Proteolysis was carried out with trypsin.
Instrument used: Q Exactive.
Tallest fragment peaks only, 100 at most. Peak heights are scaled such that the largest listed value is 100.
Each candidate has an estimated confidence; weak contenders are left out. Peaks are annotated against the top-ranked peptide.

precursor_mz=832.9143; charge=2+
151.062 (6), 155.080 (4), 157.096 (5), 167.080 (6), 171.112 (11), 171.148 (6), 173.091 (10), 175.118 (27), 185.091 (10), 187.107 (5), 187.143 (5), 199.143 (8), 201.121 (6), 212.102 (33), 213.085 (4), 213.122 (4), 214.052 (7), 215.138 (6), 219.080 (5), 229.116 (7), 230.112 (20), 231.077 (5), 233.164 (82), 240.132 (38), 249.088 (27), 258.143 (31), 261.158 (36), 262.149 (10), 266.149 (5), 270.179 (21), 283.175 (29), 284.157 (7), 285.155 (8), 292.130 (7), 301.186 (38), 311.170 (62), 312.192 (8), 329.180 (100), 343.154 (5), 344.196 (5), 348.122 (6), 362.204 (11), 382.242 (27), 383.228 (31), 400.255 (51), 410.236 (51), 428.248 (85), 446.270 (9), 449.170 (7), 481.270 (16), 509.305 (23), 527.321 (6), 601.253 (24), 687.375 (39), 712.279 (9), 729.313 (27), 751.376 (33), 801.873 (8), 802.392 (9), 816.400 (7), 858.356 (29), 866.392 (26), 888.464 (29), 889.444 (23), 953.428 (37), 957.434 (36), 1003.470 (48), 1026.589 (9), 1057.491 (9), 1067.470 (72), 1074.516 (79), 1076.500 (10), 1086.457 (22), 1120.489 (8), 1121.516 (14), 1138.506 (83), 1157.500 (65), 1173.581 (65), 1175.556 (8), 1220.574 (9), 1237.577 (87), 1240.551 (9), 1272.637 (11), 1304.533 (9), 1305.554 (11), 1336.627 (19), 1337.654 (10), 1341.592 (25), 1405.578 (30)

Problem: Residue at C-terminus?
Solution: It is arginine (R).

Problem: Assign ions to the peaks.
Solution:
m/z 157.096: b2
m/z 175.118: y1
m/z 212.102: internal GTA-H2O
m/z 230.112: internal GTA
m/z 240.132: b3-H2O
m/z 258.143: b3
m/z 262.149: y2
m/z 270.179: internal AVV
m/z 285.155: internal VAN
m/z 301.186: a4
m/z 311.170: b4-H2O
m/z 329.180: b4
m/z 400.255: a5
m/z 410.236: b5-H2O
m/z 428.248: b5
m/z 509.305: b6-H2O
m/z 527.321: b6
m/z 751.376: y7
m/z 866.392: y8
m/z 953.428: y9
m/z 1067.470: y10
m/z 1120.489: y11-H2O
m/z 1138.506: y11
m/z 1237.577: y12

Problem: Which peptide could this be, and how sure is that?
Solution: VGTAVVANSDGTMSLSR
Estimated probability: 0.99
Other candidates: none

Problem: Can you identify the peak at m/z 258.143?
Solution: The m/z 258.143 peak is b3, meaning the first 3 residues (VGT), charge 1+.